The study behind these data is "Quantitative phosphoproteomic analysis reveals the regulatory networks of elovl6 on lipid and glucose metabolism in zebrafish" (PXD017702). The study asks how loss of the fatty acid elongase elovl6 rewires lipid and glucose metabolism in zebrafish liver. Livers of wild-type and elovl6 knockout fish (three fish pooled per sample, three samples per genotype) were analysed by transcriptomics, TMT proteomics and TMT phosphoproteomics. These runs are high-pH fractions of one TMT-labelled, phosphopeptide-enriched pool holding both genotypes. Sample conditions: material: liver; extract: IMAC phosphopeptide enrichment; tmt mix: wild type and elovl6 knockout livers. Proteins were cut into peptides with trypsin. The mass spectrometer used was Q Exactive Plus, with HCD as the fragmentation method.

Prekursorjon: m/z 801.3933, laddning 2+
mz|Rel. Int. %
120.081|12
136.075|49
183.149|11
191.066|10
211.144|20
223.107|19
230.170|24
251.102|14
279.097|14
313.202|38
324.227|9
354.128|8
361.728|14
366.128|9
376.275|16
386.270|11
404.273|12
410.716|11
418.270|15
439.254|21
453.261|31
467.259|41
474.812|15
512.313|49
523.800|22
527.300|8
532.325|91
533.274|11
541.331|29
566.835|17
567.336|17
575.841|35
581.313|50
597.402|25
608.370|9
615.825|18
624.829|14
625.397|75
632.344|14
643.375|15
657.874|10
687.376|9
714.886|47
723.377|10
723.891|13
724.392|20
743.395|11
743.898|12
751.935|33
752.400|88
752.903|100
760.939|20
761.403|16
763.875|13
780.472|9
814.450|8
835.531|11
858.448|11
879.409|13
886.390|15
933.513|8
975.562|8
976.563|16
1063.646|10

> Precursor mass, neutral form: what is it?
1600.772 Da, calculated as (m/z − 1.00728) × 2.

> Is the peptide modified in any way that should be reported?
Yes: a TMT 6/10/11-plex tag on the N-terminus and phosphorylation on S3.

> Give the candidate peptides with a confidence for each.
1. (+229.16)-RGS(+79.97)LPLLDSYDG 99%

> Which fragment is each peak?
- 136.075: Y immonium
- 183.149: int(LP-CO)
- 191.066: y2
- 211.144: int(LP)
- 223.107: int(SY-CO)
- 230.170: intact tag
- 251.102: int(SY)
- 279.097: int(YD)
- 324.227: int(LPL)
- 354.128: y3
- 366.128: int(DSY)
- 386.270: b1
- 418.270: b6-H3PO4++
- 439.254: int(PLLD)
- 467.259: b6++
- 474.812: b7-H3PO4++
- 512.313: b3-H3PO4
- 523.800: b7++
- 532.325: b8-H3PO4++
- 575.841: b9-H3PO4++
- 581.313: b8++
- 615.825: b9-H2O++
- 624.829: b9++
- 625.397: b4-H3PO4
- 714.886: b11-H3PO4++
- 723.377: b4
- 752.400: p-H3PO4++
- 752.903: p-H3PO4++ 13C
- 763.875: b11++
- 835.531: b6-H3PO4
- 879.409: y8
- 933.513: b6
- 1063.646: b8-H3PO4

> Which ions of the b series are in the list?
b1, b4, b6, b7, b8, b9 and b11.

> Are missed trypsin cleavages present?
Number missed: 1, directly after R1.

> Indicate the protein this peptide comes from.
Catenin delta-1 isoform X3 (ctnnd1, A0AC58JST6), residues 920 to 931.